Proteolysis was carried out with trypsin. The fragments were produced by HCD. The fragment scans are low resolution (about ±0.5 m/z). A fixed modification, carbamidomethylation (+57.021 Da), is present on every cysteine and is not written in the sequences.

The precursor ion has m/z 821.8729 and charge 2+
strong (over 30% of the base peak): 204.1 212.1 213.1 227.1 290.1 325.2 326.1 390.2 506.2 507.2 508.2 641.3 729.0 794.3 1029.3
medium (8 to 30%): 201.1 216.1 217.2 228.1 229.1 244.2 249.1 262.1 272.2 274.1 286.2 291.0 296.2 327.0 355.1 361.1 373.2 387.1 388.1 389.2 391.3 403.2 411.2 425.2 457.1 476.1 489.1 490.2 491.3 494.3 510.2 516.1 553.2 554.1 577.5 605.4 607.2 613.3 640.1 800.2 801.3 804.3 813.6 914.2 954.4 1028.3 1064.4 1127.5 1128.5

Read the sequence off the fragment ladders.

The precursor ion (m/z 821.8729, charge 2+) has a neutral mass of 1641.731 Da.

Reading from the C-terminal end, the y series starts at water plus a proton (19.018):
y2 204.1: +185.1 = a mass that would fit A + N, or G + K/Q
y3 390.2: +186.1 = W
y4 553.2: +163.0 = Y
y5 640.1: +86.9 = S
y6 800.2: +160.1 = C(+57.02)
y7 914.2: +114.0 = N
y8 1028.3: +114.1 = N
y9 1127.5: +99.2 = V
Taking the last y ion from MH+ leaves 515.2 = a gap, left open

b series (read from the N-terminus; start 1.007, a proton):
b2 227.1: +226.1 = a mass that would fit E + P, or L/I + L/I
b3 387.1: +160.0 = C(+57.02)
b4 516.1: +129.0 = E

Putting the steps together: [gap 226.1]CEVNNCSYW[gap 185.1]. This is not a full sequence.

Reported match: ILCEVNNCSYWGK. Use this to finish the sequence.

The gap of 226.1 is IL, calculated 226.168.
The gap of 185.1 is GK, calculated 185.116.
Peptide mass: 1641.728 Da (calculated).

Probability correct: 0.99
Assigned peaks: 204.1 -> y2, 227.1 -> b2, 387.1 -> b3, 390.2 -> y3, 516.1 -> b4, 553.2 -> y4, 640.1 -> y5, 800.2 -> y6, 914.2 -> y7, 1028.3 -> y8, 1127.5 -> y9